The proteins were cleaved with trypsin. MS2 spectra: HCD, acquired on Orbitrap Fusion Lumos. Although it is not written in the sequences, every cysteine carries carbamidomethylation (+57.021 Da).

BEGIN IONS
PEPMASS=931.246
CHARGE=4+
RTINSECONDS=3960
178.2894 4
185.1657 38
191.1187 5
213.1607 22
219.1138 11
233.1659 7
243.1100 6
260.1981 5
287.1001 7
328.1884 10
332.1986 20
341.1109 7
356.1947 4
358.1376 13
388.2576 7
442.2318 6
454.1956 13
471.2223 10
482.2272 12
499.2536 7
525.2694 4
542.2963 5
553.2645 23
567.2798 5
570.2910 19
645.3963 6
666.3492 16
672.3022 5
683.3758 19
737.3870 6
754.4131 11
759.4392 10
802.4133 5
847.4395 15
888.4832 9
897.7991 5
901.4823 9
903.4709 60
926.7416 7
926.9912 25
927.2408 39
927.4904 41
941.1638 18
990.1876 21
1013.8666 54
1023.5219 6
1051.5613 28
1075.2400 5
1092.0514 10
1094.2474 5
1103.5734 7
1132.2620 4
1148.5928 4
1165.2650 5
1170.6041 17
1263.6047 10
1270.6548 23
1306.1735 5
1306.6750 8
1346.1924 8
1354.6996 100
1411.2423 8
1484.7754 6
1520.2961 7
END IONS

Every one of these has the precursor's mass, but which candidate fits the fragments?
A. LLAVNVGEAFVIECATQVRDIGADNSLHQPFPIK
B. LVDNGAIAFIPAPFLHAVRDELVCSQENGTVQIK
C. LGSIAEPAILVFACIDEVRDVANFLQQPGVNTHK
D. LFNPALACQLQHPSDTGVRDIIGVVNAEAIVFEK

LVDNGAIAFIPAPFLHAVRDELVCSQENGTVQIK, labeled B. b and y ion matches: 3 for A, 34 for B, 3 for C and 1 for D.

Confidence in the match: confident
Fragment annotation: 260.1981: y2, 388.2576: y3, 645.3963: y6, 759.4392: y7, 888.4832: y8, 1103.5734: y10, 1263.6047: y11, 1023.5219: y18^2, 1092.0514: y19^2, 1148.5928: y20^2, 1270.6548: y22^2, 847.4395: y22^3, 1306.1735: y23^2, 1354.6996: y24^2, 903.4709: y24^3, 1411.2423: y25^2, 941.1638: y25^3, 1484.7754: y26^2, 990.1876: y26^3, 1520.2961: y27^2, 1013.8666: y27^3, 1051.5613: y28^3, 1075.2400: y29^3, 1094.2474: y30^3, 1132.2620: y31^3, 1170.6041: y32^3, 213.1607: b2, 328.1884: b3, 442.2318: b4, 499.2536: b5, 570.2910: b6, 683.3758: b7, 754.4131: b8, 901.4823: b9, 1346.1924: y24-17^2, 482.2272: b5-17, 553.2645: b6-17, 666.3492: b7-17, 737.3870: b8-17, 185.1657: a2, 542.2963: a6, 926.7416: p-18^4, 926.9912: p-17^4, 191.1187: int AF-28, 219.1138: int AF, 243.1100: int NGA, 287.1001: int DNG, 332.1986: int IAF, 356.1947: int NGAI, 358.1376: int DNGA, 927.2408: p-17^4+i, 927.4904: p-17^4+2i, 1306.6750: y23^2+i